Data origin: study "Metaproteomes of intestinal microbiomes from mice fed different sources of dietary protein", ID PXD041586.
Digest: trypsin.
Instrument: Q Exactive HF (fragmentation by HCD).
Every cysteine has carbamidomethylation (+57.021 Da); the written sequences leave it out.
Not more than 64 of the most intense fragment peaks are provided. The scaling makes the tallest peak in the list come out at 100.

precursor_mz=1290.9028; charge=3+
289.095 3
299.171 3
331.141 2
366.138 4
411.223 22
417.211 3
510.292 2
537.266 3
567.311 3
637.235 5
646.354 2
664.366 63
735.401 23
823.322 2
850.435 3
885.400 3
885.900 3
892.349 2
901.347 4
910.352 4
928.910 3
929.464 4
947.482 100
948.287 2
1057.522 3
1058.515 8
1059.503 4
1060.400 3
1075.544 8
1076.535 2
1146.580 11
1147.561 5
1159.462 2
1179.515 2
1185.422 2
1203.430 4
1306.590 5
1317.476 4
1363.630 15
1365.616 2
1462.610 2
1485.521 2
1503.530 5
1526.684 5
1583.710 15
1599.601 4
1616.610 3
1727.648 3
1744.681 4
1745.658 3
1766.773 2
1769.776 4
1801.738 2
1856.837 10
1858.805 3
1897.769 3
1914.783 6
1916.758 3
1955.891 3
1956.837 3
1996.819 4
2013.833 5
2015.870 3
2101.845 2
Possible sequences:
#1 SCQGDSGGPVVCNGELQGIVSWGYGCAQPDAPGVYTK | 0.90
Modified residues: only the fixed ones
Formula: C164H248N46O57S3
Error: -5.6 ppm
Share of listed intensity explained: 74%
Neutral mass: 3869.687 Da
Interpreted peaks:
ion	m/z
y3	411.223
y4	510.292
y5	567.311
y6	664.366
y7	735.401
y8	850.435
y9	947.482
y10	1075.544
y11	1146.580
y12	1306.590
y13	1363.630
y14	1526.684
y15	1583.710
y16	1769.776
y16^2+	885.400
y17	1856.837
y17^2+	928.910
y18	1955.891
y6-H2O	646.354
y8-NH3^2+	417.211
y9-H2O	929.464
y10-H2O	1057.522
y10-NH3	1058.515
internal CQ	289.095
internal LQG	299.171
internal SWG	331.141
internal PDAPGV	537.266
y16^2+ iso1	885.900